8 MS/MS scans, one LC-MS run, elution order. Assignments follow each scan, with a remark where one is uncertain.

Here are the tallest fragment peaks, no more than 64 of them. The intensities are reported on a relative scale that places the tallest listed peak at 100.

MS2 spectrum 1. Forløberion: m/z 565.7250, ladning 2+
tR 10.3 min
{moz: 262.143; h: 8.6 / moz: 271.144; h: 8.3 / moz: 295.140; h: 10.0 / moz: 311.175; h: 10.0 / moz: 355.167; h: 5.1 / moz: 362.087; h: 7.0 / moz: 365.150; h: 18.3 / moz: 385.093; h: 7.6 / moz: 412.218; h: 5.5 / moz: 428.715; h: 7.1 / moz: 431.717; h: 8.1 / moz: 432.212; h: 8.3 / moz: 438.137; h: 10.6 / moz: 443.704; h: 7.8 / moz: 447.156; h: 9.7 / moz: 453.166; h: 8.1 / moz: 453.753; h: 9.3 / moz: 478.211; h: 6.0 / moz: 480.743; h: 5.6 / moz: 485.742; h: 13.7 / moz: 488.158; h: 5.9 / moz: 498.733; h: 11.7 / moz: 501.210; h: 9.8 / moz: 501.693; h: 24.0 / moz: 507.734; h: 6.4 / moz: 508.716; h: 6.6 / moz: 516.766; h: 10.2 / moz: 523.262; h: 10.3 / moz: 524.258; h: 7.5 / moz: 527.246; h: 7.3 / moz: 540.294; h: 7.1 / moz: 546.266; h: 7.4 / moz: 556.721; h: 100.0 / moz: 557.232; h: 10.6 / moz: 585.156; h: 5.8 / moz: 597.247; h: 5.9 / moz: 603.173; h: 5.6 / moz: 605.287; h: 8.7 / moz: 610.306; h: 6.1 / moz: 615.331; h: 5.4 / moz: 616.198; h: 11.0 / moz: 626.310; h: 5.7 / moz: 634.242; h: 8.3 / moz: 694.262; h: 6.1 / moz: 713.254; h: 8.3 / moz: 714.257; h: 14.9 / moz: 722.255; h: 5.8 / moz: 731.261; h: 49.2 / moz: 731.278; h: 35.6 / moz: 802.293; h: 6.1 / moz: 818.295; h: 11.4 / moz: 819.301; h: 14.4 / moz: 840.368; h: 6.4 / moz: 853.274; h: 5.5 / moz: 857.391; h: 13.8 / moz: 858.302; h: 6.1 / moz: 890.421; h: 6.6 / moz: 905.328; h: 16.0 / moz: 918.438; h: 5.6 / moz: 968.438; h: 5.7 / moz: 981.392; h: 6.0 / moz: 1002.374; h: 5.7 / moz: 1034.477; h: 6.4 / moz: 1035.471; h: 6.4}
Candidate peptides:
1. QPSSPY[Phospho]EDK 0.99
Fragment annotation: y2+ 262.14, b3-H2O+ 295.14, y7++ 453.17, y8++ 501.69, parent-H2O++ 556.72, int. PY[Phospho]ED 585.16, y4-H2O+ 616.20, y5-H2O+ 713.25, b6-H2O+ 722.26, y5+ 731.26, y6+ 818.30, y7+ 905.33, y8+ 1002.37

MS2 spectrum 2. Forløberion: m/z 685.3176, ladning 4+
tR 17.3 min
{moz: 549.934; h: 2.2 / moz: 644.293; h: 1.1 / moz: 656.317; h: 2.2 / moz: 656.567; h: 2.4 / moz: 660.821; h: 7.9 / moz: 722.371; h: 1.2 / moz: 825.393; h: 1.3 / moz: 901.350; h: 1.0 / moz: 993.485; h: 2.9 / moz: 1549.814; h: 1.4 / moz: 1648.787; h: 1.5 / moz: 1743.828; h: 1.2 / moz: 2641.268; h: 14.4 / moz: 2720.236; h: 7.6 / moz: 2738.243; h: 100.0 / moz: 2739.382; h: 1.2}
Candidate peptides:
1. ERPVQSLKTS[Phospho]RDTS[Phospho]PSSGSAVSSSK 0.15
2. ERPVQS[Phospho]LKTSRDTS[Phospho]PSSGSAVSSSK 0.15
3. ERPVQSLKTSRDT[Phospho]S[Phospho]PSSGSAVSSSK 0.05
4. ERPVQSLKT[Phospho]SRDTS[Phospho]PSSGSAVSSSK 0.05
Fragment annotation (top candidate): parent-H3PO4++++ 660.82, y8+ 722.37, y11+ 993.49, parent+ 2738.24

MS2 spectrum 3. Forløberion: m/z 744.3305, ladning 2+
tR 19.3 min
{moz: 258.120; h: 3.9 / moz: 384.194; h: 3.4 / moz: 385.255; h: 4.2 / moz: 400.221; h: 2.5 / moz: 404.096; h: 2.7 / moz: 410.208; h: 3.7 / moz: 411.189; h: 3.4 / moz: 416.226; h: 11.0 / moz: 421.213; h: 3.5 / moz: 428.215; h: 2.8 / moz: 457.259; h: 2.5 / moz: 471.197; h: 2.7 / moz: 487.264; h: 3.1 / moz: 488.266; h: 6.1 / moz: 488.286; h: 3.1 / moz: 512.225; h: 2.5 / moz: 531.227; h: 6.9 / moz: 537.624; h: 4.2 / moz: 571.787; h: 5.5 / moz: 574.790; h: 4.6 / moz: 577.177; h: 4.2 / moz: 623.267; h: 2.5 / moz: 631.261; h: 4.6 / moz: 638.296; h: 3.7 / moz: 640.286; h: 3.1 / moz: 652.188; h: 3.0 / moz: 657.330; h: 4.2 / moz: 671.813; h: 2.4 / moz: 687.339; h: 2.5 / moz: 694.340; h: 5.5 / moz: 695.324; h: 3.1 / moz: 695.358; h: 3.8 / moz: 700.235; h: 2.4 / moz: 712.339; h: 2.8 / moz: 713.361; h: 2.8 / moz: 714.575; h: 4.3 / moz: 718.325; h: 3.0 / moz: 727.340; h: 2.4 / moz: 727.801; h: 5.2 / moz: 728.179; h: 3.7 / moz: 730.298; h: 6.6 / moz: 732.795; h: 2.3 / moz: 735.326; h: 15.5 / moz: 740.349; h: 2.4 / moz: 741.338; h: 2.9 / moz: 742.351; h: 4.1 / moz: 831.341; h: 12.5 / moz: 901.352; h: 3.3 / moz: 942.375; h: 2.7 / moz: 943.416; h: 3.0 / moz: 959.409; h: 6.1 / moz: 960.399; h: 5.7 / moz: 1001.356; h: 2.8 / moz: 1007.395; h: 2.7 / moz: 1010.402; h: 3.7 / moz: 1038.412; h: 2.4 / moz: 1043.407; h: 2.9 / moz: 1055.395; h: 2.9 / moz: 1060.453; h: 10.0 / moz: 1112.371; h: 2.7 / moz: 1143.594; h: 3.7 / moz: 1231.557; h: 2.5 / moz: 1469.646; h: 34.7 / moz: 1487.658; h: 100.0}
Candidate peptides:
1. QEGLTQTY[Phospho]APSGR 0.99
Fragment annotation: a4+ 400.22, b4-H2O+ 410.21, b4-NH3+ 411.19, y4+ 416.23, b4+ 428.22, y8-H2O++ 471.20, y5+ 487.26, b6-NH3+ 640.29, b6+ 657.33, y6+ 730.30, parent-H2O++ 735.33, b7-H2O+ 740.35, b7-NH3+ 741.34, y7+ 831.34, y8-NH3+ 942.38, y8+ 959.41, y9-NH3+ 1043.41, b9-NH3+ 1055.40, y9+ 1060.45, parent+ 1487.66

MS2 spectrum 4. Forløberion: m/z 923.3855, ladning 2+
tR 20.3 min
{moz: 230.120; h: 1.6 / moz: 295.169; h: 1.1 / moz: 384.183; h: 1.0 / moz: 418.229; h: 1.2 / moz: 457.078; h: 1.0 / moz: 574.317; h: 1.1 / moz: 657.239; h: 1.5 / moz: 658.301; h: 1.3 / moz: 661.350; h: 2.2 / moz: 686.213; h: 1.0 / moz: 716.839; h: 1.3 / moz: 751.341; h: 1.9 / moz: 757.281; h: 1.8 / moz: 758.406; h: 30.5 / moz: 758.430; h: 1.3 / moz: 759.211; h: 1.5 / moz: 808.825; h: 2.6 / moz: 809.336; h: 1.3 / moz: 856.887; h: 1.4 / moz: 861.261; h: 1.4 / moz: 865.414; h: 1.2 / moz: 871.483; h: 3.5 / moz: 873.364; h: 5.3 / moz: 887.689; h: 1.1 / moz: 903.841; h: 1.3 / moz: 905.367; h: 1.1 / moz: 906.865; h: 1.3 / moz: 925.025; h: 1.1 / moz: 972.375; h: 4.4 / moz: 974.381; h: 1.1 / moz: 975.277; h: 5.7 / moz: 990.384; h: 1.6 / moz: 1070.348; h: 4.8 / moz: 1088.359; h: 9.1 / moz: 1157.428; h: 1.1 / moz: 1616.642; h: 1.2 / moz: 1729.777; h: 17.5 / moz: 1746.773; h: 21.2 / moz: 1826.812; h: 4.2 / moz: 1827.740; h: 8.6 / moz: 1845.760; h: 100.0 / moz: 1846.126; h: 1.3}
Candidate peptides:
1. TQSS[Phospho]SC[Carbamidomethyl]EDLPSTTQPK 0.35
2. TQSSS[Phospho]C[Carbamidomethyl]EDLPSTTQPK 0.30
3. TQS[Phospho]SSC[Carbamidomethyl]EDLPSTTQPK 0.20
Fragment annotation (top candidate): y5+ 574.32, y6+ 661.35, y7+ 758.41, y14++ 808.83, y8+ 871.48, b8+ 975.28, b9-H3PO4+ 990.38, b9-H2O+ 1070.35, b9+ 1088.36, y14+ 1616.64, parent+ 1845.76

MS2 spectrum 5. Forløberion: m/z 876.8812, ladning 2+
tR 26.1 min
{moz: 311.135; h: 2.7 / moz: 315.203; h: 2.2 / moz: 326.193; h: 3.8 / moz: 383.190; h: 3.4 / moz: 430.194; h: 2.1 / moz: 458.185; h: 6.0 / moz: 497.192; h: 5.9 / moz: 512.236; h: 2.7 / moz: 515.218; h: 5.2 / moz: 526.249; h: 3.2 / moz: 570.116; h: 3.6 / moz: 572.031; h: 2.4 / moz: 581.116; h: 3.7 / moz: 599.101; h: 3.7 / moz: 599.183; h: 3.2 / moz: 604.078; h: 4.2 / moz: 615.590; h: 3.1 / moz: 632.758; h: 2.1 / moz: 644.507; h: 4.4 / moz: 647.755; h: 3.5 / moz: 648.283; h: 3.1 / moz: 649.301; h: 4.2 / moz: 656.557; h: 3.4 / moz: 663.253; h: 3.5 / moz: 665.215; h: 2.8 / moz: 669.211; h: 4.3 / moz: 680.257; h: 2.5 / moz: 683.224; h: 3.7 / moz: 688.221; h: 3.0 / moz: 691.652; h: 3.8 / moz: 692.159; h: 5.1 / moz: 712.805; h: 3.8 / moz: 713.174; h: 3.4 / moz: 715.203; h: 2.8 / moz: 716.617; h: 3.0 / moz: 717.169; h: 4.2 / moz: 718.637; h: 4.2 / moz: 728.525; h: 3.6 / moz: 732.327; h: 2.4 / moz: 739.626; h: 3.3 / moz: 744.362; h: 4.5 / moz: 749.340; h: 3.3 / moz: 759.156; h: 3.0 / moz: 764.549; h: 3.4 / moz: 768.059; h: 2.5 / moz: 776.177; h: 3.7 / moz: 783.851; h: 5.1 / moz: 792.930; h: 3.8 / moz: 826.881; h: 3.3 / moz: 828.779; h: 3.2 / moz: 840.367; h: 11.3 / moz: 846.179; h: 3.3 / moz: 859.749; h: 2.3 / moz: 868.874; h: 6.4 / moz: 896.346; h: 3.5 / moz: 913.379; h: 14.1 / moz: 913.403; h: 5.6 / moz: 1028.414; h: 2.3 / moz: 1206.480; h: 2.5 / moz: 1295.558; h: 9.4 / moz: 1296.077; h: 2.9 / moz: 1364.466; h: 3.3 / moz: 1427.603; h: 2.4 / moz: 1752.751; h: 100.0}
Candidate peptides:
1. EGAAEGPLDPSGY[Phospho]NPAK 0.85
2. EGAAEGPLDPS[Phospho]GYNPAK 0.05
Fragment annotation (top candidate): b4-H2O+ 311.14, y3+ 315.20, int. GPLD 383.19, a5+ 430.19, b5+ 458.19, b6-H2O+ 497.19, b6+ 515.22, int. PSGY[Phospho]N 599.18, y12++ 648.28, y13++ 712.81, y15++ 783.85, b9+ 840.37, y8-NH3+ 896.35, y8+ 913.38, y9+ 1028.41, y12+ 1295.56, parent+ 1752.75

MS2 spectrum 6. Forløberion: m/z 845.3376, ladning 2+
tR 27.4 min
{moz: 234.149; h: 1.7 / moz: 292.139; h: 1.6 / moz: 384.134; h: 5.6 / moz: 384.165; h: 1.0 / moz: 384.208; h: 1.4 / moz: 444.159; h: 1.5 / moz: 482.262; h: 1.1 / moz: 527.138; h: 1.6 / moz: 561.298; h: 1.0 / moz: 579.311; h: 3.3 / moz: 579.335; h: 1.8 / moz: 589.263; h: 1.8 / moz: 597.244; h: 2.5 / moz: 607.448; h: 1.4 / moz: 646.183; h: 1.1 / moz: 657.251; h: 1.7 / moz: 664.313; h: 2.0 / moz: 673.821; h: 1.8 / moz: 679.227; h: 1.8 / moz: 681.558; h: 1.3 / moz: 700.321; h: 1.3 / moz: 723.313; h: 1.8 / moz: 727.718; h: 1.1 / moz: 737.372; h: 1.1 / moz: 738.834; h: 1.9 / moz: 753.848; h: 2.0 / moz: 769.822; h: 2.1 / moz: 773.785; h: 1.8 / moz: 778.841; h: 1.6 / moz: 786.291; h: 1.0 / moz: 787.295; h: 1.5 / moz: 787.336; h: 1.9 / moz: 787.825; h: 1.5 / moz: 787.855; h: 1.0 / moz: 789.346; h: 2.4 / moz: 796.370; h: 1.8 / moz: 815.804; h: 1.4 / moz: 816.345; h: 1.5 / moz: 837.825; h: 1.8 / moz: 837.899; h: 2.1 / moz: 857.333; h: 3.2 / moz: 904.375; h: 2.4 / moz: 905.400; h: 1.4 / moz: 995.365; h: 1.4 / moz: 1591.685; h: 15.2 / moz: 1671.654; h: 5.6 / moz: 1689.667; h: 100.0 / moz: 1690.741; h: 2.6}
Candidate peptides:
1. DMHC[Carbamidomethyl]LEASS[Phospho]PTFSK 0.60
2. DMHC[Carbamidomethyl]LEAS[Phospho]SPTFSK 0.25
Fragment annotation (top candidate): y2+ 234.15, b3+ 384.13, y4+ 482.26, y5-H2O+ 561.30, y5+ 579.31, b5+ 657.25, y13-H3PO4++ 738.83, b6+ 786.29, y13++ 787.83, b7+ 857.33, y8+ 904.38, parent+ 1689.67

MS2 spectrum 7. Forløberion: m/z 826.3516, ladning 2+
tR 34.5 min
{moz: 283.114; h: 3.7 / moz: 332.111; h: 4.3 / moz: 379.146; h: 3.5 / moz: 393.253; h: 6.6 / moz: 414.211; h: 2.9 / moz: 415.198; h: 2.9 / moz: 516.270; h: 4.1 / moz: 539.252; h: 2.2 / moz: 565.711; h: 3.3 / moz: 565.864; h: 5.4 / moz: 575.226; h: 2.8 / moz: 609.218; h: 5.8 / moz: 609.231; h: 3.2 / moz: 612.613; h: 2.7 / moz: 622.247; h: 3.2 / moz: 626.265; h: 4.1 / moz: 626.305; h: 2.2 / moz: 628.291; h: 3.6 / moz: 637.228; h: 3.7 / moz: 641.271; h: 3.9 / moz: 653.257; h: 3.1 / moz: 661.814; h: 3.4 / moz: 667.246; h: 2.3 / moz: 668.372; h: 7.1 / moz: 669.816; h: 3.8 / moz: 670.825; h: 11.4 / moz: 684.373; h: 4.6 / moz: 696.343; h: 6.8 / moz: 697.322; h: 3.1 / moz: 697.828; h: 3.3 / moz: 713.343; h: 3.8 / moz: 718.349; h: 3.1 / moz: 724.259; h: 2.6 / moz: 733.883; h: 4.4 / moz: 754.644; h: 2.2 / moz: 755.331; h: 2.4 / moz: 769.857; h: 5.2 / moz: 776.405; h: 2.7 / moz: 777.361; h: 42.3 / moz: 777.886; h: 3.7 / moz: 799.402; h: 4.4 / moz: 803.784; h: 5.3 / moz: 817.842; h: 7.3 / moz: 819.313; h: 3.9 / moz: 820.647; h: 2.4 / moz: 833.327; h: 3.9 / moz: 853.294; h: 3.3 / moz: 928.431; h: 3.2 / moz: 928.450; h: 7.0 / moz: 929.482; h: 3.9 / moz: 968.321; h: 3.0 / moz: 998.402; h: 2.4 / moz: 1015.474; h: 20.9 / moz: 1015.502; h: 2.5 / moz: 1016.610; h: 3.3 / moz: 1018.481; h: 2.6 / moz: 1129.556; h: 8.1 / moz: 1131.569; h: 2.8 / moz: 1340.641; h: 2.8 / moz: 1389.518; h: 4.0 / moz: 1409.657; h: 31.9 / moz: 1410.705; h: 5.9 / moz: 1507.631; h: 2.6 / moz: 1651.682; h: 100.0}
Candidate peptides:
1. SGS[Phospho]PDLSEDQYFVK 0.95
2. S[Phospho]GSPDLSEDQYFVK 0.05
Fragment annotation (top candidate): int. SED 332.11, y3+ 393.25, b6-H3PO4+ 539.25, a6+ 609.23, b6+ 637.23, y11-H2O++ 661.81, y11++ 670.83, y5+ 684.37, b7+ 724.26, b8-H3PO4+ 755.33, parent-H3PO4++ 777.36, y6+ 799.40, parent-NH3++ 817.84, b8+ 853.29, y7+ 928.45, b9+ 968.32, b10-H3PO4+ 998.40, y8+ 1015.47, y11+ 1340.64, y12-H3PO4+ 1409.66, y12+ 1507.63

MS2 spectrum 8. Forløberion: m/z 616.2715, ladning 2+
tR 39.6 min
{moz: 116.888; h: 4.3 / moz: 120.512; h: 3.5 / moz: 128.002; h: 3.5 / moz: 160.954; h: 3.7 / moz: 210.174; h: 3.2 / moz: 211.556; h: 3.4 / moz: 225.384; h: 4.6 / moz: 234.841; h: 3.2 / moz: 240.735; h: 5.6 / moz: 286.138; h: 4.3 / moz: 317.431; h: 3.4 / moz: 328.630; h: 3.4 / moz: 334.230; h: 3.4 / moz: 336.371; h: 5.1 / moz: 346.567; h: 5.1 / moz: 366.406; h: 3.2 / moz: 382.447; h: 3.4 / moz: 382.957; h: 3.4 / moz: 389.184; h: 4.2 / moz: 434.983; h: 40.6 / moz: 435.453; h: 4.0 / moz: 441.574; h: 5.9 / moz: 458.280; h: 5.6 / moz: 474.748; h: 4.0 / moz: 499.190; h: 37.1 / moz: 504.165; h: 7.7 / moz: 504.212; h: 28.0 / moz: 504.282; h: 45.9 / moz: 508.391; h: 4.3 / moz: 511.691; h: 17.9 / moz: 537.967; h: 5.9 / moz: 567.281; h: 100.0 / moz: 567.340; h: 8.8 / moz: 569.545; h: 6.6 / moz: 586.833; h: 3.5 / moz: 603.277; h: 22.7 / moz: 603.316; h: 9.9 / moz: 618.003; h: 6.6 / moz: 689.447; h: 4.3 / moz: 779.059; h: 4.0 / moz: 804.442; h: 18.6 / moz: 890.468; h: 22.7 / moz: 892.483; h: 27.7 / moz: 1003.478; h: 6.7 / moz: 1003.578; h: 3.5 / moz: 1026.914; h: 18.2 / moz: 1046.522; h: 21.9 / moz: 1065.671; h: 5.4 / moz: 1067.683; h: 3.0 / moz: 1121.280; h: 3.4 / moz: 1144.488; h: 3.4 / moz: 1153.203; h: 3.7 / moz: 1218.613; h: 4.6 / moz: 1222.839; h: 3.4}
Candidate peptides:
1. SSS[Phospho]SWIESLR 0.35
2. SS[Phospho]SSWIESLR 0.25
3. S[Phospho]SSSWIESLR 0.20
Fragment annotation (top candidate): y4+ 504.28, parent-H3PO4++ 567.28, y7+ 890.47, y9-H3PO4+ 1046.52, y9+ 1144.49

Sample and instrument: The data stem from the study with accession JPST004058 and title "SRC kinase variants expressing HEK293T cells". Species sampled: Homo sapiens. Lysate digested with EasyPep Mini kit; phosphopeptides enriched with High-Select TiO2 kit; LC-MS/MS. The sample: strain: HEK293T; material: cell lysate; extract: TiO2 phosphopeptide enrichment. Protease used: trypsin.